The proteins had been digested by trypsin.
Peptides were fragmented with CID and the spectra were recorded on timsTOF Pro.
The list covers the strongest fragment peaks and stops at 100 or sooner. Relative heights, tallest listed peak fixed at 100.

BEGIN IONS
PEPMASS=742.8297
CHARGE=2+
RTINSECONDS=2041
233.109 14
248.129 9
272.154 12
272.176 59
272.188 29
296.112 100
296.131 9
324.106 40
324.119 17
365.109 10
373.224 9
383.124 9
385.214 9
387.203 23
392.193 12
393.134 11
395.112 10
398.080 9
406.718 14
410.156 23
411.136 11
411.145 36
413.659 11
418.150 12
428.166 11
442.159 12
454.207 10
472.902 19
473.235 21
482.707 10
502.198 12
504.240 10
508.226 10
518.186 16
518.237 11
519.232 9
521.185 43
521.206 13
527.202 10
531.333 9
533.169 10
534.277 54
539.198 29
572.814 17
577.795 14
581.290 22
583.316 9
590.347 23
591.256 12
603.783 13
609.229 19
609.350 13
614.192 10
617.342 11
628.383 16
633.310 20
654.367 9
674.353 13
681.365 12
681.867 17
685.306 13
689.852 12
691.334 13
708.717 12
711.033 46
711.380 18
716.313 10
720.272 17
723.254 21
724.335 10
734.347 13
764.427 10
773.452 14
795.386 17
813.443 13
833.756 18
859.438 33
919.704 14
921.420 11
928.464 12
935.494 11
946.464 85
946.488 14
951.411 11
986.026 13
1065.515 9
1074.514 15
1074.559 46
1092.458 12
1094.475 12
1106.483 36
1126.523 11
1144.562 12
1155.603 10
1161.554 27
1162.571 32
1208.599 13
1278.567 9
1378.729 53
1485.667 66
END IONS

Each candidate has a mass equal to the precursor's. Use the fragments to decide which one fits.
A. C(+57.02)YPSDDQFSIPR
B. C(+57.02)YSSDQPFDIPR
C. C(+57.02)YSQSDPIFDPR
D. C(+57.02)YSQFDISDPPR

C(+57.02)YSQSDPIFDPR, choice C. Matched b and y fragment ions: 4 for A, 6 for B, 11 for C and 8 for D.

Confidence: 99%
Fragment annotation:
272.176: y2
387.203: y3
534.277: y4
859.438: y7
946.464: y8
1074.514: y9
1161.554: y10
581.290: y10++
324.106: b2
411.136: b3
539.198: b4
951.411: b8
928.464: y8-H2O
393.134: b3-H2O
521.185: b4-H2O
723.254: b6-H2O
296.112: a2